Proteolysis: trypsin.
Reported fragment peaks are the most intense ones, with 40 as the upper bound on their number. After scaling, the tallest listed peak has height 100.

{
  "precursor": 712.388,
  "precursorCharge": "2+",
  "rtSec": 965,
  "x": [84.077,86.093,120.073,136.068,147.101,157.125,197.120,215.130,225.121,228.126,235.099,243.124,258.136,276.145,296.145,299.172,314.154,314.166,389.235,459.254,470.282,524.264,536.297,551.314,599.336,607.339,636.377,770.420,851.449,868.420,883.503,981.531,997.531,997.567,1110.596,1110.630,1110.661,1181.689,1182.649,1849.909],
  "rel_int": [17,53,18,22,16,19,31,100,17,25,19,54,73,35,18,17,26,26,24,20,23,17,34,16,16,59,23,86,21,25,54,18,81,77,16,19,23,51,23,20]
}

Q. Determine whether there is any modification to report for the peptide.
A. Nope.

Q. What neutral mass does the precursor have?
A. (m/z − 1.00728) × 2 = 1422.761 Da.

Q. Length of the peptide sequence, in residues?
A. It contains 12 residues.

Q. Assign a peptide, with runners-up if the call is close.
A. ELALNLYAFLEK
Probability: 0.99

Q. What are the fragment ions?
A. 770.420 y6+, 997.531 y8+, 607.339 y5+, 883.503 y7+, 314.166 b3+, 389.235 y3+, 636.377 b6-H2O+, 1110.630 y9+, 225.121 b2-H2O+, 299.172 internal ALN, 524.264 b5-NH3+

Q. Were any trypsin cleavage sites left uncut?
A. Missed cleavages: none.

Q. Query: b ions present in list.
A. b3.